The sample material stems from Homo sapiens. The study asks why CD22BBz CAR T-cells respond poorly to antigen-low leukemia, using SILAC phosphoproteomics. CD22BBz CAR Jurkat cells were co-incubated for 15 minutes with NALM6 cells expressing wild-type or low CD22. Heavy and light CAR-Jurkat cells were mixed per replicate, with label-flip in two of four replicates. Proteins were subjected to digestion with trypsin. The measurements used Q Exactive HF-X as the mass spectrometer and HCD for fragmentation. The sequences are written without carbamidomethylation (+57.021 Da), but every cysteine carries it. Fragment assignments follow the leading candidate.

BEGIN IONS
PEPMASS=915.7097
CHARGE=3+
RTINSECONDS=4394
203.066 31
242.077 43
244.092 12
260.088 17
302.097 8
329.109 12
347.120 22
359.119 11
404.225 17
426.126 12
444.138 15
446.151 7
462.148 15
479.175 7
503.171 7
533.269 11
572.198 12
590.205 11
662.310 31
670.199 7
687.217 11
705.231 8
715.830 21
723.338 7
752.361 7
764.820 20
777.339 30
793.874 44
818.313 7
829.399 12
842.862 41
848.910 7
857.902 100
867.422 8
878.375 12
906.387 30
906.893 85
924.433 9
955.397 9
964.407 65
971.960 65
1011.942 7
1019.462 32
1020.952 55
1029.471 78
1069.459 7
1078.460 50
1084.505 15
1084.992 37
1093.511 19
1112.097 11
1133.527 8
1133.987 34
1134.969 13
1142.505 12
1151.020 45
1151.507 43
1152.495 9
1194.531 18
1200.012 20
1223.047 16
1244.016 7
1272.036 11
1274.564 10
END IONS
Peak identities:
mz,ion
203.07,b2
242.08,b3-H2O
244.09,internal-DQ
260.09,b3
329.11,b4-H2O
347.12,b4
359.12,internal-DQD
404.23,y4
444.14,b5-H2O
446.15,internal-SDQD
462.15,b5
533.27,y5
572.20,b6-H2O
590.21,b6
662.31,y6
687.22,b7-H2O
705.23,b7
715.83,y13-H3PO4²⁺
764.82,y13²⁺
777.34,y7
793.87,y15-H3PO4²⁺
818.31,b8
829.40,y16-H3PO4²⁺
842.86,y15²⁺
857.90,y17-H3PO4²⁺
878.38,y16²⁺
906.39,y8
906.89,y17²⁺
955.40,y18-H2O²⁺
964.41,y18²⁺
971.96,y19-H3PO4²⁺
1011.94,y19-H2O²⁺
1019.46,y9
1020.95,y19²⁺
1029.47,y20-H3PO4²⁺
1069.46,y20-H2O²⁺
1078.46,y20²⁺
1093.51,y21-H3PO4²⁺
1133.99,y21-NH3²⁺
1142.51,y21²⁺
1151.02,y22-H3PO4²⁺
1194.53,y23-H3PO4²⁺
1200.01,y22²⁺
1223.05,y24-H3PO4²⁺
1272.04,y24²⁺
1274.56,y12-H3PO4
Peptide: DSGSDQDLDGAGVRAS(ph)DLEDEESAAR, near certain
Precursor error: +1.0 ppm; Matched intensity: 85%; Bond coverage: 17 of 25; Protein: Zinc finger CCCH domain-containing protein 18 (ZC3H18, Q86VM9)